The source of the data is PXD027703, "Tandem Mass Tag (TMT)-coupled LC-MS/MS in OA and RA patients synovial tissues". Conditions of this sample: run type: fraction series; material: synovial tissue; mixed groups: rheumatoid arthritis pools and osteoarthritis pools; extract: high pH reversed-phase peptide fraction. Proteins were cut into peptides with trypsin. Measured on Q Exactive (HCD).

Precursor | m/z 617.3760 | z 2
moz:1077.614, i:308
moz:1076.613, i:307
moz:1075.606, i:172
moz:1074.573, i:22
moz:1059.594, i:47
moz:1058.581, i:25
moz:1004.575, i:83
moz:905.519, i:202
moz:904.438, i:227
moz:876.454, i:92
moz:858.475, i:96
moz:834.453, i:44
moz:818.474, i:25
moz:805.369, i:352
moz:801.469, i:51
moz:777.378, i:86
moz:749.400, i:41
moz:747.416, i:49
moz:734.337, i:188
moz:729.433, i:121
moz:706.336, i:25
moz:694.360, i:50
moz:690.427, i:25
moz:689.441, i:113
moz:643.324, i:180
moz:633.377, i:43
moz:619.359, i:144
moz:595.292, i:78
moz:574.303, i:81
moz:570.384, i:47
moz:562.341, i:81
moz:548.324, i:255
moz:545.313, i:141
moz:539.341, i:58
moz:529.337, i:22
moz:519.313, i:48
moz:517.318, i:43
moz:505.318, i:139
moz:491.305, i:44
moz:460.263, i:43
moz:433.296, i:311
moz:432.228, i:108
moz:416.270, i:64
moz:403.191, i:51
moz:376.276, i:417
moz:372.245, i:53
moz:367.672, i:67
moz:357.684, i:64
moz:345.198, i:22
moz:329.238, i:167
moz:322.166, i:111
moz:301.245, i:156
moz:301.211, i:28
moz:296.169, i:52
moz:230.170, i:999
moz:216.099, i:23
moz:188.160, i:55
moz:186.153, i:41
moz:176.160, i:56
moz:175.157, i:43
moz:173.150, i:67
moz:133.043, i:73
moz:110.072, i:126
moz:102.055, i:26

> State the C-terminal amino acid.
Lysine, symbol K.

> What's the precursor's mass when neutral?
Mass (neutral) 1232.737 Da, computed as (m/z − 1.00728) × 2.

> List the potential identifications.
(+229.16)-VSEAIEK(+229.16), probability 95%

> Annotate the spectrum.
tag ion = 230.170 | y(1) = 376.276 | y(6) = 905.519 | b(1) = 329.238 | a(1) = 301.245 | b(3) = 545.313 | y(2) = 505.318 | b(5) = 729.433 | y(4) = 689.441 | b(6) = 858.475 | b(2) = 416.270 | a(3) = 517.318 | imm E = 102.055 | y(5) = 818.474

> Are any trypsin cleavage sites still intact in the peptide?
None present.

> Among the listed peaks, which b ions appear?
b1, b2, b3, b5 and b6.

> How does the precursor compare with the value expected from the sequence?
theoretical_mz=617.3764; error=-0.6 ppm.